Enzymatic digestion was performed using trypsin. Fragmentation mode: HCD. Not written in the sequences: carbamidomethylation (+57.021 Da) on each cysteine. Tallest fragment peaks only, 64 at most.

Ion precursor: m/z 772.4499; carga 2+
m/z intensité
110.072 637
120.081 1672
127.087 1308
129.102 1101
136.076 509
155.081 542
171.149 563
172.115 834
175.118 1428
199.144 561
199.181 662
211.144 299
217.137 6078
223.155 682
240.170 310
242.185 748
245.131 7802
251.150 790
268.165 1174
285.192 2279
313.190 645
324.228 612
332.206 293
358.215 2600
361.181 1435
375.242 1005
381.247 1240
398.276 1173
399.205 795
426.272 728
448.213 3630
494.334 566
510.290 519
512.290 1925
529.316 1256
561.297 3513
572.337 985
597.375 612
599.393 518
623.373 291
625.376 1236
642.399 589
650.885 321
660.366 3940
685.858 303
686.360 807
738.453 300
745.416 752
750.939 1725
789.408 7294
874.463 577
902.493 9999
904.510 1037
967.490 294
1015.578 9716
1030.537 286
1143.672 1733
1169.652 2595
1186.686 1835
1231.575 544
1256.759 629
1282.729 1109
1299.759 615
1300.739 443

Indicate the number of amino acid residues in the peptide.
13 residues long.

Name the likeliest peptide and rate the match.
MLIK(carb)LLEVLSGER, 0.98

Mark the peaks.
175.118 y1+, 217.137 a2+, 245.131 b2+, 285.192 int IK(carb), 358.215 b3+, 361.181 y3+, 398.276 int LIK(carb), 448.213 y4+, 512.290 b4-NH3+, 529.316 b4+, 561.297 y5+, 625.376 b5-NH3+, 642.399 b5+, 660.366 y6+, 738.453 b6-NH3+, 789.408 y7+, 902.493 y8+, 1015.578 y9+, 1169.652 y10-NH3+, 1186.686 y10+, 1282.729 y11-NH3+, 1299.759 y11+

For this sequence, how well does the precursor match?
The calculated m/z comes out at 772.4475, for an error of +3.2 ppm.

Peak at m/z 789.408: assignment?
The peak at m/z 789.408 is the ion y7+, which here means the last 7 residues (EVLSGER), charge 1+.